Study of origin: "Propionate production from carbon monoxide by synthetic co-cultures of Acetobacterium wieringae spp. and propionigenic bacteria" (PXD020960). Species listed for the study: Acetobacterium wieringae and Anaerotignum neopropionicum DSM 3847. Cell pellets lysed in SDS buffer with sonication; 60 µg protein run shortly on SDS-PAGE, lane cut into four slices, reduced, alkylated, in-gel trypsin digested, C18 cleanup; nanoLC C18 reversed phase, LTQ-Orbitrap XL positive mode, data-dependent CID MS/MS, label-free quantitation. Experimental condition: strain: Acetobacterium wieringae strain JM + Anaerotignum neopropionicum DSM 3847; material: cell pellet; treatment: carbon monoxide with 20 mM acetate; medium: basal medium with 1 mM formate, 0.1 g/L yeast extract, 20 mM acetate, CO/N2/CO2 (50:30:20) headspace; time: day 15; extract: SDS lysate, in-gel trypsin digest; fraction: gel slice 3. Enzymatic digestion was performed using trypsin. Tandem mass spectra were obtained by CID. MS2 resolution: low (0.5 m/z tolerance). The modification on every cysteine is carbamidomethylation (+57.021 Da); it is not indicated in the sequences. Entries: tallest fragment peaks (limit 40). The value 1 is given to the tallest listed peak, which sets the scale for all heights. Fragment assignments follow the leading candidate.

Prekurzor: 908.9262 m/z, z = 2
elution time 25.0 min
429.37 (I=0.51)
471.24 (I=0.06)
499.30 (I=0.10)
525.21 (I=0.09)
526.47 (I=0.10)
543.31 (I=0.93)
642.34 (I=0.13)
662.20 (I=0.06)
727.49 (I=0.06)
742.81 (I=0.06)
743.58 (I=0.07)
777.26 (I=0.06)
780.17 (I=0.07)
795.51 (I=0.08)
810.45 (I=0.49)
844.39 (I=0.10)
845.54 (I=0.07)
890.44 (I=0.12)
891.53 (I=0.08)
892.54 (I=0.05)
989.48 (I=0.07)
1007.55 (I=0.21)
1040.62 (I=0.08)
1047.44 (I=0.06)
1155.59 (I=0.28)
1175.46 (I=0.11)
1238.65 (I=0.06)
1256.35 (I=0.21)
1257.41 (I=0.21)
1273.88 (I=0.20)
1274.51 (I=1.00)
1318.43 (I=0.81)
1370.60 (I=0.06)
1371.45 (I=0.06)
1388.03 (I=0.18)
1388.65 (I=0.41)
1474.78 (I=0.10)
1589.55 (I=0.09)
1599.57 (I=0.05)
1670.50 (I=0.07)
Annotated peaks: 429.37 y4; 471.24 a5; 499.30 b5; 525.21 y5-18; 526.47 y5-17; 543.31 y5; 642.34 y6; 662.20 b6; 777.26 b7; 795.51 y15^2; 810.45 y8; 989.48 b9-18; 1007.55 b9; 1040.62 y10; 1155.59 y11; 1175.46 b11; 1257.41 b12-17; 1274.51 b12; 1318.43 y12; 1370.60 b13-18; 1371.45 b13-17; 1388.65 b13; 1474.78 y14; 1589.55 y15; 1599.57 b15
ID: NIDGVYDDDPAVNPNAK (0.99)
Molecular formula: C77H117N21O30
Error: +5.7 ppm
Matched intensity: 81%
Backbone bonds with an ion: 10 of 16
Protein match: Uridylate kinase (pyrH, A0A136WFH0)
Position in protein: 159-175
Protein's organism: Anaerotignum neopropionicum